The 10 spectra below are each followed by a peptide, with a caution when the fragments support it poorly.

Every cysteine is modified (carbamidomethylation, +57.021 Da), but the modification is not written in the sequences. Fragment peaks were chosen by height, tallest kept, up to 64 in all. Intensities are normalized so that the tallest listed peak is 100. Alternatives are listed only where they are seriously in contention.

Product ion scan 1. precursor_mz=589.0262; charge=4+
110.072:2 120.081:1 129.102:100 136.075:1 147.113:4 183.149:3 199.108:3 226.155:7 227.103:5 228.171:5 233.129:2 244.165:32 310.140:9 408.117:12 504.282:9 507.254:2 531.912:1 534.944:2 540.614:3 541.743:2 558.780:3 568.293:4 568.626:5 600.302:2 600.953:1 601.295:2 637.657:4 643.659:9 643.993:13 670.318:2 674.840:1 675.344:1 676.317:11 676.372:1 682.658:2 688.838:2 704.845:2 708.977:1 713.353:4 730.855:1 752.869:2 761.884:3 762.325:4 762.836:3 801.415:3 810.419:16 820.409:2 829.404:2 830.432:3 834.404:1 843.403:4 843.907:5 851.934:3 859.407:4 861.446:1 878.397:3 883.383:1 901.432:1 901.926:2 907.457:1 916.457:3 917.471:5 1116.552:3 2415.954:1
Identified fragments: -
Shortlist: none found

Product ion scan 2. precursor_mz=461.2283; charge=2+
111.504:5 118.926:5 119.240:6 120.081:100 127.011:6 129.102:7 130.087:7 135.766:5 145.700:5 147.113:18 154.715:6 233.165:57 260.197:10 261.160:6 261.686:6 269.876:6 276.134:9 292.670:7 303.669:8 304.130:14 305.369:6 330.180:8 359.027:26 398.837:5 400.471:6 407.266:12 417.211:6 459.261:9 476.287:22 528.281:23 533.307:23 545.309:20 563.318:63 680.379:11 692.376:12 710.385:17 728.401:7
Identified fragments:
| m/z | ion |
|---|---|
| 147.113 | y1+ +K |
| 260.197 | y2+ +L |
| 407.266 | y3+ +F |
| 261.160 | b2+ +LF |
| 129.102 | y1-H2O+ |
| 130.087 | y1-NH3+ |
| 476.287 | y4-H3PO4+ |
| 563.318 | y5-H3PO4+ |
| 710.385 | y6-H3PO4+ |
| 330.180 | b3-H2O+ |
| 417.211 | b4-H3PO4+ |
| 233.165 | a2+ |
| 120.081 | imm F |
Shortlist:
1. LFSS[Phospho]FLK: 80%
2. LFS[Phospho]SFLK: 20%
Protein's organism: Homo sapiens

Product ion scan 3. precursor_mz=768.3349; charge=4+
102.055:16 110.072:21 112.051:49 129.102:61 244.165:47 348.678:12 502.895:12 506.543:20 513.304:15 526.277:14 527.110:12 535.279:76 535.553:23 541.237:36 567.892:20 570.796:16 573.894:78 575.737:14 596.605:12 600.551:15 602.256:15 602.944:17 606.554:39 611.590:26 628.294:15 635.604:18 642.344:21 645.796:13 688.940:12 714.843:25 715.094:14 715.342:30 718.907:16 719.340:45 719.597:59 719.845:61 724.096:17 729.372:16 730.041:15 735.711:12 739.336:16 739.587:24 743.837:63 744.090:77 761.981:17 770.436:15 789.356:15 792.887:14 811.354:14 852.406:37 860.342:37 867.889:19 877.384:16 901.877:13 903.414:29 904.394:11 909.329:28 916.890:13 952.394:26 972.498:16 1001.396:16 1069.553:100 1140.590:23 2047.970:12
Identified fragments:
| m/z | ion |
|---|---|
| 244.165 | y2+ +PK |
| 513.304 | y5+ +APT |
| 642.344 | y6+ +E |
| 770.436 | y7+ +K |
| 972.498 | y9+ +SD |
| 1069.553 | y10+ +P |
| 535.279 | y10++ |
| 1140.590 | y11+ +A |
| 570.796 | y11++ |
| 792.887 | y15++ |
| 909.329 | b15++ |
| 606.554 | b15+++ |
| 1001.396 | b17++ +LA |
| 129.102 | y1-H2O+ |
| 526.277 | y10-H2O++ |
| 852.406 | y16-H2O++ |
| 348.678 | b6-H3PO4++ |
| 575.737 | b10-H3PO4++ |
| 860.342 | b15-H3PO4++ |
| 916.890 | b16-H3PO4++ |
| 952.394 | b17-H3PO4++ |
| 743.837 | prec-H3PO4++++ |
| 628.294 | int. PSDKEA |
| 102.055 | imm E |
| 110.072 | imm H |
| 744.090 | prec-H3PO4++++ iso1 |
Shortlist:
1. RQRGS[Phospho]ET[Phospho]GSETHESDLAPSDKEAPTPK: 60%
2. RQRGS[Phospho]ETGS[Phospho]ETHESDLAPSDKEAPTPK: 20%

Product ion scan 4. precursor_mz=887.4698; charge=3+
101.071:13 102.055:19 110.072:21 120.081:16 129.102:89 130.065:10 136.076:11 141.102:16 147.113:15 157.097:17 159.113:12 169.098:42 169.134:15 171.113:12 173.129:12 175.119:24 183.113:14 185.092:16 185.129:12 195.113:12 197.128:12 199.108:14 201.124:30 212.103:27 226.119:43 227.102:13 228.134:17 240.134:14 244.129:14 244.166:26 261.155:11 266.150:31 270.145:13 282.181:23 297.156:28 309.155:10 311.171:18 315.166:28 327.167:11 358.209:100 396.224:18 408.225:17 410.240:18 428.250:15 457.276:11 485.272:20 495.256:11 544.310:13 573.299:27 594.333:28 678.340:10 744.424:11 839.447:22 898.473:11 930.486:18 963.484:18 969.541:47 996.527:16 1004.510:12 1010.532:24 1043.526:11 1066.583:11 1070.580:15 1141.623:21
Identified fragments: -
Shortlist: unknown

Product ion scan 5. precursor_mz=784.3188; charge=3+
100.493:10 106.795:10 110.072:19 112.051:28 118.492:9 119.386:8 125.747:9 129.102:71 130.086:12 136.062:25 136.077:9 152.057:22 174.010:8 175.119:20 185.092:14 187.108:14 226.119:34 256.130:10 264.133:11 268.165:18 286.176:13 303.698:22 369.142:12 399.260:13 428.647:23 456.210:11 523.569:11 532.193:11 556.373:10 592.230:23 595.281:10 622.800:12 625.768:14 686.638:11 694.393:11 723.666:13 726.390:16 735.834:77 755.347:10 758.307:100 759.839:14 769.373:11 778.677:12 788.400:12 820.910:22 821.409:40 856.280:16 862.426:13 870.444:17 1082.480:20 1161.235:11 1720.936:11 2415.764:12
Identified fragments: -
Shortlist: not identified

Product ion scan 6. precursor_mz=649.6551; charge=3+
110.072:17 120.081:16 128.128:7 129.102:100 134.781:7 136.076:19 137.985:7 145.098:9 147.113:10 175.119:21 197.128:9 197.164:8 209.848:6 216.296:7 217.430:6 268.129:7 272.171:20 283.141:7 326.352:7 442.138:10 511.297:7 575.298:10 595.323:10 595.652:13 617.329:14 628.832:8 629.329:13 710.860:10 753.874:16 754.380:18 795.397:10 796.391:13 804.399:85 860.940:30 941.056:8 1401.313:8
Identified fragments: -
Shortlist: unassigned

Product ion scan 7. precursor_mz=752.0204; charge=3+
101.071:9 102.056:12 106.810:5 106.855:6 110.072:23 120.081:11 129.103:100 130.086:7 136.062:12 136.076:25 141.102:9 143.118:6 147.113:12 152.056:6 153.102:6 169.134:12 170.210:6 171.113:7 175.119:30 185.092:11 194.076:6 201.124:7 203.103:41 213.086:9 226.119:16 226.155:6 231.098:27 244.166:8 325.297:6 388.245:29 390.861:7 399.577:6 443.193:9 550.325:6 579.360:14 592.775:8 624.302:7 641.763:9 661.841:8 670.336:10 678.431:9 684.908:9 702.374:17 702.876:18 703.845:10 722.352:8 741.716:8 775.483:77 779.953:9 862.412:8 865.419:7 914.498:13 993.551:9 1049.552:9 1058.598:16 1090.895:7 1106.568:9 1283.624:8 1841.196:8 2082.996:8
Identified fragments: -
Shortlist: none found

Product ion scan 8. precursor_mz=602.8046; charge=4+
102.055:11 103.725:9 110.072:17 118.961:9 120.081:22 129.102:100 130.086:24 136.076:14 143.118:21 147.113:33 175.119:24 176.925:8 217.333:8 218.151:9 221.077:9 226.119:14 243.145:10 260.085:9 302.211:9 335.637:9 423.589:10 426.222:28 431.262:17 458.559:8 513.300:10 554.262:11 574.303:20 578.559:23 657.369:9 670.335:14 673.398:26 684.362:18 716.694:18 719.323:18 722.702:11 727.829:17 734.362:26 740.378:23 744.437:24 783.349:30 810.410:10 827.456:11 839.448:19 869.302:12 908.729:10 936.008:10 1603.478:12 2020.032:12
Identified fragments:
| m/z | ion |
|---|---|
| 147.113 | y1+ +K |
| 218.151 | y2+ +A |
| 431.262 | y4+ +NV |
| 673.398 | y6+ +NK |
| 744.437 | y7+ +A |
| 657.369 | y12++ |
| 936.008 | y17++ |
| 243.145 | b2+ +KN |
| 869.302 | b7+ |
| 719.323 | b12++ |
| 783.349 | b13++ +Q |
| 129.102 | y1-H2O+ |
| 130.086 | y1-NH3+ |
| 226.119 | b2-NH3+ |
| 670.335 | b12-H3PO4++ |
| 734.362 | b13-H3PO4++ |
| 102.055 | imm E |
Shortlist:
1. KNQS[Phospho]SEDILRDAQVANKNVAK: 80%
2. KNQSS[Phospho]EDILRDAQVANKNVAK: 15%
Protein's organism: Homo sapiens

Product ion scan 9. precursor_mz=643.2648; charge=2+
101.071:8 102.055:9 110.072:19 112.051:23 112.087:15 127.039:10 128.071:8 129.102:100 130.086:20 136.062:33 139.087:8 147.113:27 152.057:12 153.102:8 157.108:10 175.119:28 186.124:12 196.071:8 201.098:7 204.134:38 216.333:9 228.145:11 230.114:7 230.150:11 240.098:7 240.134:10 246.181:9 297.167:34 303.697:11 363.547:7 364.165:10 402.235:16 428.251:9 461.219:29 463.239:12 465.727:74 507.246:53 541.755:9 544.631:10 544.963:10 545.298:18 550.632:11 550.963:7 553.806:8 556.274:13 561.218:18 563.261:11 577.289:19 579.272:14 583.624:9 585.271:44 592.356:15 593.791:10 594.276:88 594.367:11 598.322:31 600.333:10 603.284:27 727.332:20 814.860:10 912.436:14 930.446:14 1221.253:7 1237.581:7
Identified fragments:
| m/z | ion |
|---|---|
| 147.113 | y1+ +K |
| 204.134 | y2+ +G |
| 364.165 | y3+ +C |
| 461.219 | y4+ +P |
| 930.446 | y8+ |
| 465.727 | y8++ |
| 129.102 | y1-H2O+ |
| 130.086 | y1-NH3+ |
| 186.124 | y2-H2O+ |
| 912.436 | y8-H2O+ |
| 507.246 | y9-H3PO4++ |
| 727.332 | b7-H3PO4+ |
| 594.276 | prec-H3PO4++ |
| 102.055 | imm E |
| 112.087 | imm R-NH3 |
Shortlist:
1. SST[Phospho]PRESPCGK: 90%
2. SSTPRES[Phospho]PCGK: 5%
Bonds covered: 5 of 10

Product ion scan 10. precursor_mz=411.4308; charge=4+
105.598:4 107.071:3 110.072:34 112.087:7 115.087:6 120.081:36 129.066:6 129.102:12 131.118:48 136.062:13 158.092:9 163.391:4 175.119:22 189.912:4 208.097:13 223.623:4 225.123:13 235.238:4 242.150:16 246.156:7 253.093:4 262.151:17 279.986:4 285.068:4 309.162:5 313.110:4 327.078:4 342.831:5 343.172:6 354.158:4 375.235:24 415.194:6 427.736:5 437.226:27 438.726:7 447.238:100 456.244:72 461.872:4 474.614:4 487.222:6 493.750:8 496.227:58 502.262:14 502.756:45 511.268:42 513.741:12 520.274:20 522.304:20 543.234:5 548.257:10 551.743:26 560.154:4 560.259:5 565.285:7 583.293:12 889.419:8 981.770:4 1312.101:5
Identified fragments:
| m/z | ion |
|---|---|
| 175.119 | y1+ +R |
| 262.151 | y2+ +S |
| 375.235 | y3+ +L |
| 522.304 | y4+ +F |
| 889.419 | y7+ +DDH |
| 513.741 | y8++ +H |
| 342.831 | y8+++ |
| 158.092 | y1-NH3+ |
| 110.072 | imm H |
| 112.087 | imm R-NH3 |
| 120.081 | imm F |
| 343.172 | y8+++ iso1 |
Shortlist:
1. KS[Phospho]SSFHDDHFLSR: 60%
2. KSS[Phospho]SFHDDHFLSR: 20%
3. KSSS[Phospho]FHDDHFLSR: 15%
Protein's organism: Homo sapiens

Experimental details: The sample was sourced from Homo sapiens. The study examines the signalling pathways downstream of the mammalian 3' end processing factor CFIm. Human cell lines with siRNA knockdown or stable overexpression of CFIm25 (NUDT21) or CFIm68 (CPSF6) were profiled by multi-omics, including TMT-labelled proteome and phosphoproteome analysis. These runs are phosphopeptide-enriched TMT pools that each combine several conditions. Urea lysis, reduction and alkylation, Lys-C/trypsin digestion, C18 desalting, TMT 6-plex labelling, IMAC phosphopeptide enrichment; nano-LC C18 90 min gradient, Q Exactive HF, top-10 data-dependent acquisition. The measurements were made on Q Exactive HF.